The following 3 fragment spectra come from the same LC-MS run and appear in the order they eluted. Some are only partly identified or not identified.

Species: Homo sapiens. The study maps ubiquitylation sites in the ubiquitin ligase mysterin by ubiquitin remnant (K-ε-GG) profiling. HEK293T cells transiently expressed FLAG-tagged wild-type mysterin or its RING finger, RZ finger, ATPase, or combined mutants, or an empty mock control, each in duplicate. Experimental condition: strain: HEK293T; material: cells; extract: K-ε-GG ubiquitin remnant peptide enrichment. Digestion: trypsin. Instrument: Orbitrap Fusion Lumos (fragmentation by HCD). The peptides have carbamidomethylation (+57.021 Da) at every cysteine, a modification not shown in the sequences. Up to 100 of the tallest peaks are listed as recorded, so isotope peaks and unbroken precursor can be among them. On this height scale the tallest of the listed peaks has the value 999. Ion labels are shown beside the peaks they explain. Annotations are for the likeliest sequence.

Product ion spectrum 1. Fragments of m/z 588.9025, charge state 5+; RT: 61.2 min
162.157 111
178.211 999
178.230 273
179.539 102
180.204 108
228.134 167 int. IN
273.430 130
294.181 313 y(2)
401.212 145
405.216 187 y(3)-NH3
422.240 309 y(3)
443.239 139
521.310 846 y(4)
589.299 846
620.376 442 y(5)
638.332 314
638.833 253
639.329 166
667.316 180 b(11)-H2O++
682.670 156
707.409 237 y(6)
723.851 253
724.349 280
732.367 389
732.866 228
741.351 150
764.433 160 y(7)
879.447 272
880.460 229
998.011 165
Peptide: EGVK[GG]TENNDHINLKVAGQDGSVVQFK
Confidence: 65%
Also possible: EGVKTENNDHINLK[GG]VAGQDGSVVQFK 25%
Too few site-determining ions to place the modification firmly.
Neutral mass: 2939.476 Da

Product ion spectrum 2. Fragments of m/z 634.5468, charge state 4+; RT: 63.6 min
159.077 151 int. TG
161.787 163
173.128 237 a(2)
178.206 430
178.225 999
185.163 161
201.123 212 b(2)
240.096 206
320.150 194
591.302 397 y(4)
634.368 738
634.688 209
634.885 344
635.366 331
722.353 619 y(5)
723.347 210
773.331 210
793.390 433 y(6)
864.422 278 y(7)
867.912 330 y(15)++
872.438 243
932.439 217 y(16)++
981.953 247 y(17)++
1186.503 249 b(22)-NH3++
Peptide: VTGEADVEFATHEDAVAAMSK[GG]DK
Confidence: 90%
Formula: C106H167N29O41S; Monoisotopic mass: 2534.1595 Da; Precursor mass error: -0.6 ppm; Neutral mass: 2534.158 Da

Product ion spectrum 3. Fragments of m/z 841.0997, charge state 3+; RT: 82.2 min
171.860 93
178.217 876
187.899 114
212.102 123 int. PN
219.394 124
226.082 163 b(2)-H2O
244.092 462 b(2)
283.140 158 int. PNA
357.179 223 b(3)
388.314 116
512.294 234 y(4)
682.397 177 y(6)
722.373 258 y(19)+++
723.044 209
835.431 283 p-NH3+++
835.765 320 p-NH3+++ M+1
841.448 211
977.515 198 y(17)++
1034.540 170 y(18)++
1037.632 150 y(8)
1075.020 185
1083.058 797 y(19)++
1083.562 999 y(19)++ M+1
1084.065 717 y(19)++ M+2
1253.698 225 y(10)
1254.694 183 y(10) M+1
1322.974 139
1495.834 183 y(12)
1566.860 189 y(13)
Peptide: QDLPNAMNAAEITDK[GG]LGLHSLR
Confidence: 90%
Formula: C106H177N33O36S; Monoisotopic mass: 2520.2755 Da; Precursor mass error: +0.7 ppm; Neutral mass: 2520.277 Da